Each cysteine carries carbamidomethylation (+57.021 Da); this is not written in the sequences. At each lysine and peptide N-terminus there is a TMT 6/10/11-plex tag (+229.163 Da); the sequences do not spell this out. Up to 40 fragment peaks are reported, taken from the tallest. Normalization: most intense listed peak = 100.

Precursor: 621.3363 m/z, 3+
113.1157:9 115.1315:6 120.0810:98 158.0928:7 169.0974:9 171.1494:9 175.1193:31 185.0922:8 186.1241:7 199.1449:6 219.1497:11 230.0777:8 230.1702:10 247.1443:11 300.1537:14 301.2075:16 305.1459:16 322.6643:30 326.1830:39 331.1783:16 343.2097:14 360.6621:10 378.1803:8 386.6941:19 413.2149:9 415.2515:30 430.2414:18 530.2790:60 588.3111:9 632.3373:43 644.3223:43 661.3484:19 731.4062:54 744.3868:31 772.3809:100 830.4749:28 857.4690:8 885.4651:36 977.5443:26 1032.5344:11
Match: ANDNQLFVVTTSPAR [0.99]
Precursor error: -1.4 ppm
Matched intensity: 83%
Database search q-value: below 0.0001
Species: Drosophila melanogaster
Neutral mass: 1860.987 Da
Annotation:
113.1157 9 none
115.1315 6 none
120.0810 98 imm F
158.0928 7 y1-NH3
169.0974 9 internal PA
171.1494 9 internal VV-CO
175.1193 31 y1
185.0922 8 internal SP
186.1241 7 none
199.1449 6 internal VV
219.1497 11 internal FV-CO
230.0777 8 internal ND
230.1702 10 cleaved tag
247.1443 11 internal FV
300.1537 14 none
301.2075 16 b1
305.1459 16 none
322.6643 30 none
326.1830 39 y3-NH3
331.1783 16 none
343.2097 14 y3
360.6621 10 none
378.1803 8 none
386.6941 19 none
413.2149 9 y4-NH3
415.2515 30 b2
430.2414 18 y4
530.2790 60 b3
588.3111 9 none
632.3373 43 y6
644.3223 43 b4
661.3484 19 none
731.4062 54 y7
744.3868 31 a5
772.3809 100 b5
830.4749 28 y8
857.4690 8 a6
885.4651 36 b6
977.5443 26 y9
1032.5344 11 b7

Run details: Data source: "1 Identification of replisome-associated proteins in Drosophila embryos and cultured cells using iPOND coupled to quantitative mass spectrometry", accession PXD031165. The sample was obtained from Drosophila melanogaster. Sample conditions: extract: iPOND streptavidin pull-down of EdU-labelled nascent chromatin; multiplexed conditions: EdU pulse and thymidine chase replicates. The digestion used trypsin. Which fragmentation method? HCD.